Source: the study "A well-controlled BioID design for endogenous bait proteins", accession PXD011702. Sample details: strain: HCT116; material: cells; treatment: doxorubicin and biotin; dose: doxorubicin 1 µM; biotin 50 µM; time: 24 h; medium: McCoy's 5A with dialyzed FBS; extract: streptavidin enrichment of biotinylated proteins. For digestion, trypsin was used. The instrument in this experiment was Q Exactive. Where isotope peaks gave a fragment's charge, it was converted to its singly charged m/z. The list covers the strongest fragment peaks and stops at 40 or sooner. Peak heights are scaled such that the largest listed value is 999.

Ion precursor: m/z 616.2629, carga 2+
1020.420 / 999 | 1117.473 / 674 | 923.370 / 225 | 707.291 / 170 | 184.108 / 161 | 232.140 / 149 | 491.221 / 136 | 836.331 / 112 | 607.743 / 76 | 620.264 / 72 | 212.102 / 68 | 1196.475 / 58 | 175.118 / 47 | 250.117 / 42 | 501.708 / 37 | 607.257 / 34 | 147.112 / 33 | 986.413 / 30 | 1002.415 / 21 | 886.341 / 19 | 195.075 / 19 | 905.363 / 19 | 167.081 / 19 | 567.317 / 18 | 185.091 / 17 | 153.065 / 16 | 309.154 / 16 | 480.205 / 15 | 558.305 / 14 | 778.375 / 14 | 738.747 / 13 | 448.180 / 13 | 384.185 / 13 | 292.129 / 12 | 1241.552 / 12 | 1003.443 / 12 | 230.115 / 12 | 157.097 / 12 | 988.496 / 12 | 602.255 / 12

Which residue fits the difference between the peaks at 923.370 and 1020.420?
The separation is 97.050, consistent with proline (P) at residue mass 97.053.

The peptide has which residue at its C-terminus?
The residue is arginine (R).

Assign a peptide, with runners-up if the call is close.
NPPSESEGSDGR - 99%

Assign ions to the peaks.
157.097 is int(PS-CO), 167.081 is int(PS-H2O), 175.118 is y1, 184.108 is a2, 185.091 is int(PS), 195.075 is b2-NH3, 212.102 is b2, 232.140 is y2, 292.129 is b3-NH3, 309.154 is b3, 491.221 is y5, 501.708 is y10-H2O++, 602.255 is y6-H2O, 607.257 is parent-H2O++, 607.743 is parent-NH3++, 620.264 is y6, 707.291 is y7, 836.331 is y8, 905.363 is y9-H2O, 923.370 is y9, 1002.415 is y10-H2O, 1020.420 is y10, 1117.473 is y11